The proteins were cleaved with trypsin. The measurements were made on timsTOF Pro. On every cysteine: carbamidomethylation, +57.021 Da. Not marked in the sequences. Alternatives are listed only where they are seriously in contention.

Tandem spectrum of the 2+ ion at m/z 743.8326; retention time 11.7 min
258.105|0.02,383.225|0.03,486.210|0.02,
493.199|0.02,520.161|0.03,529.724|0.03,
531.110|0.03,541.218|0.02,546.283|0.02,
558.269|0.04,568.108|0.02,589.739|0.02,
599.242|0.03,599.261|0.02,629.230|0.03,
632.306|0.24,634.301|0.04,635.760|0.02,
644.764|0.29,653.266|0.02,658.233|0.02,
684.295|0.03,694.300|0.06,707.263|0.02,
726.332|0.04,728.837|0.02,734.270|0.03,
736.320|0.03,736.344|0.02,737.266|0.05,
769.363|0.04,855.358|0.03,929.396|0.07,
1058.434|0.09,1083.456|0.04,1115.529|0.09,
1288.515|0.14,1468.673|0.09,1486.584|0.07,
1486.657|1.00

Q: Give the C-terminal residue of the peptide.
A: Lysine (K).

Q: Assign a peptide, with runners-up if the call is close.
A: VVTEECHPMQEK [0.99]

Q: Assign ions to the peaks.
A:
529.724  y8++
558.269  b5
632.306  y5
635.760  y10-H2O++
644.764  y10++
694.300  y11++
769.363  y6
855.358  b7
929.396  y7
1058.434  y8
1083.456  b9
1288.515  y10
1486.657  parent

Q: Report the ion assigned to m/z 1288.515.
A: m/z 1288.515 is identified as y10, representing the last 10 residues (TEECHPMQEK), charge 1+.

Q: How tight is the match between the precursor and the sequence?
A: The computed m/z is 743.8369; the error is therefore -5.7 ppm.